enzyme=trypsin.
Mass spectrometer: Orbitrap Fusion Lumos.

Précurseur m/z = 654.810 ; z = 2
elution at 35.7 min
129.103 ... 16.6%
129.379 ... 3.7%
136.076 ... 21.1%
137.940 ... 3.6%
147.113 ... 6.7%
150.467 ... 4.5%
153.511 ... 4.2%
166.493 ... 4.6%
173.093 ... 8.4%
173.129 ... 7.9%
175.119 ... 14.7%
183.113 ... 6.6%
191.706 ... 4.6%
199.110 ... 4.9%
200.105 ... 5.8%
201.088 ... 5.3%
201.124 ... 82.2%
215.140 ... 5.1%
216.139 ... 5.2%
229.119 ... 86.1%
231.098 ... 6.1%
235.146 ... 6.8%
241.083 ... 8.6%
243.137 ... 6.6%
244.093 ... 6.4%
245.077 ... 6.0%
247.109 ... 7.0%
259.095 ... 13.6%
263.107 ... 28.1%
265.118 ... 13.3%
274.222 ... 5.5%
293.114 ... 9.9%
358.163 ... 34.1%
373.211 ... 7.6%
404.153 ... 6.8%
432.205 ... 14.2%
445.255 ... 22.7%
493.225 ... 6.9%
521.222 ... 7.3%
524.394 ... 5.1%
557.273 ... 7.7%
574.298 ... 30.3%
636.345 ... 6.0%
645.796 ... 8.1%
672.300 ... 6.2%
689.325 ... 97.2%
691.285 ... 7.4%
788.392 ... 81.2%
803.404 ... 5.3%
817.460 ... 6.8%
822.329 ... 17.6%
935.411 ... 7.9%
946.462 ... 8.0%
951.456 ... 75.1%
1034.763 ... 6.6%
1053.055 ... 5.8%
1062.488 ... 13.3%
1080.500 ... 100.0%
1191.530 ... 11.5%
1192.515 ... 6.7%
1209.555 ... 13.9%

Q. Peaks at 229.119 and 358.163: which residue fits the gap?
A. Peak-to-peak difference 129.044; matches glutamate (E), residue mass 129.043.

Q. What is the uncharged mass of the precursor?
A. The m/z less the proton mass (1.00728), all multiplied by 2, is 1307.605 Da.

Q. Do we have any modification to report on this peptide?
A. No, there is none to report.

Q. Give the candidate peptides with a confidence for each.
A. VEEYVDENGVR
Chance of being right: 0.99

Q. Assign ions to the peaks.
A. {"175.119": "y1", "445.255": "y4", "574.298": "y5", "689.325": "y6", "788.392": "y7", "951.456": "y8", "1080.500": "y9", "1209.555": "y10", "229.119": "b2", "358.163": "b3", "521.222": "b4", "557.273": "y5-17", "672.300": "y6-17", "1062.488": "y9-18", "1191.530": "y10-18", "1192.515": "y10-17", "201.124": "a2", "645.796": "prec-18^2", "231.098": "internal EE-28", "241.083": "internal EE-18", "244.093": "internal EN", "245.077": "internal DE", "259.095": "internal EE", "265.118": "internal EY-28", "293.114": "internal EY", "136.076": "imm Y"}

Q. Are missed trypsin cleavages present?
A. None.

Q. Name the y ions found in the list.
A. y1, y4, y5, y6, y7, y8, y9 and y10.

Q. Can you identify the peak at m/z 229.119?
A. m/z 229.119, ion b2, the first 2 residues (VE), charge 1+.

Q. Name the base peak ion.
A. m/z 1080.500 is y9: the last 9 residues (EYVDENGVR), charge 1+.